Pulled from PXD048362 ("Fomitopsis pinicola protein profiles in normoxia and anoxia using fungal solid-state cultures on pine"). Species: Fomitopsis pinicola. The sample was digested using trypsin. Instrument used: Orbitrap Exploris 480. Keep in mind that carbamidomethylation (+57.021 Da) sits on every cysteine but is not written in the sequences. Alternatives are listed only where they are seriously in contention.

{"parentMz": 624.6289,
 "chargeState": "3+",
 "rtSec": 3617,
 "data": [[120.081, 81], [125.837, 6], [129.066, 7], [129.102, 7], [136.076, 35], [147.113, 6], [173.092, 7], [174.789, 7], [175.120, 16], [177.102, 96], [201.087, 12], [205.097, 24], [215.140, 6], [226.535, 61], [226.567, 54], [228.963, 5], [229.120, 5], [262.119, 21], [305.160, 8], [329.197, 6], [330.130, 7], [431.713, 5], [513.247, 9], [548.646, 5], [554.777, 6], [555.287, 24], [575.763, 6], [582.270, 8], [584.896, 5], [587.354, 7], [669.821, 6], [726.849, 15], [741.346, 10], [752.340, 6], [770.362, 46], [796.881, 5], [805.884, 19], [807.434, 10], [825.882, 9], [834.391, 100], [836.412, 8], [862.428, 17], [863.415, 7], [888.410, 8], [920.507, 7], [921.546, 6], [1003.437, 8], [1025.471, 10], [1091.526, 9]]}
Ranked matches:
1. GFGASNTEGRDVVEMFR - 99%
Modified residues: none
Chemical formula: C79H122N24O27S
Mass error: +0.9 ppm
Intensity explained: 56%
Measured neutral mass: 1870.865 Da
Peak identities:
Imm-F	120.081
internal GA	129.066
y1	175.120
a2	177.102
b2	205.097
internal VE	229.120
b3	262.119
y2-NH3	305.160
y9 2+	554.777
y4	582.270
y11 2+	669.821
y12 2+	726.849
y13 2+	770.362
y14-H2O 2+	796.881
y14 2+	805.884
y15-NH3 2+	825.882
y15 2+	834.391
y9-NH3	1091.526